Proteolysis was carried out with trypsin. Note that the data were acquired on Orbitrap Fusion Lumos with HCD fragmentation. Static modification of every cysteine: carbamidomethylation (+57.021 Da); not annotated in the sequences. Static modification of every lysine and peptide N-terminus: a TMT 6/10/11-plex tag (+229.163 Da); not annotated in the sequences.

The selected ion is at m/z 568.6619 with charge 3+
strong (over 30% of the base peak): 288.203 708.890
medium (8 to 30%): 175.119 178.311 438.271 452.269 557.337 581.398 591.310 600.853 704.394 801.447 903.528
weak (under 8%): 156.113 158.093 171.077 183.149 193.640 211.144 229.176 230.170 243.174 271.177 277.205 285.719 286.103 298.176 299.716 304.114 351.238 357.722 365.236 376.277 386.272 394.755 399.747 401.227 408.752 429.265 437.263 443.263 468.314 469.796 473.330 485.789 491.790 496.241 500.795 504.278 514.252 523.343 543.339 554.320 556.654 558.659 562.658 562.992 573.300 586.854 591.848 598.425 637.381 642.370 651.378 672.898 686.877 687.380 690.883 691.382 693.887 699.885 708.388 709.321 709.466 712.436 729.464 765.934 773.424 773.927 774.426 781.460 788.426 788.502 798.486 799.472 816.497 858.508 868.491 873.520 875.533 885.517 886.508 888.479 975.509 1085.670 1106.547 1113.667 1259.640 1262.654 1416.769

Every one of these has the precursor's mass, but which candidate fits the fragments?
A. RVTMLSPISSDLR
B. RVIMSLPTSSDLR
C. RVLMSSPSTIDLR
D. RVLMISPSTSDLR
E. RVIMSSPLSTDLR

E, namely RVIMSSPLSTDLR. Matching b and y ions: 8 for A, 17 for B, 23 for C, 17 for D and 28 for E.

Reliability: secure
Fragment ions: y1-NH3 = 158.093; y1 = 175.119; internal PL-CO = 183.149; b1²⁺ = 193.640; internal PL = 211.144; tag ion = 230.170; b2²⁺ = 243.174; y2-NH3 = 271.177; internal STD-H2O = 286.103; y2 = 288.203; internal SPL = 298.176; b3²⁺ = 299.716; internal STD = 304.114; b4²⁺ = 365.236; b1 = 386.272; b5-H2O²⁺ = 399.747; y7²⁺ = 401.227; b5²⁺ = 408.752; b6-H2O²⁺ = 443.263; b6²⁺ = 452.269; b2-NH3 = 468.314; b7-H2O²⁺ = 491.790; b7²⁺ = 500.795; y4 = 504.278; internal PLSTD = 514.252; b8²⁺ = 557.337; precursor-H2O³⁺ = 562.658; precursor-H2O³⁺+i = 562.992; y5-H2O = 573.300; b3-NH3 = 581.398; y5 = 591.310; b9-H2O²⁺ = 591.848; b3 = 598.425; b9²⁺ = 600.853; b10-H2O²⁺ = 642.370; b10²⁺ = 651.378; b11-H2O²⁺ = 699.885; y6 = 704.394; b11²⁺ = 708.890; b4-NH3 = 712.436; b4 = 729.464; a5 = 788.502; b5-H2O = 798.486; b5-NH3 = 799.472; y7 = 801.447; b5 = 816.497; a6 = 875.533; b6-H2O = 885.517; b6-NH3 = 886.508; y8 = 888.479; b6 = 903.528; y9 = 975.509; a8 = 1085.670; y10 = 1106.547; b8 = 1113.667; b11 = 1416.769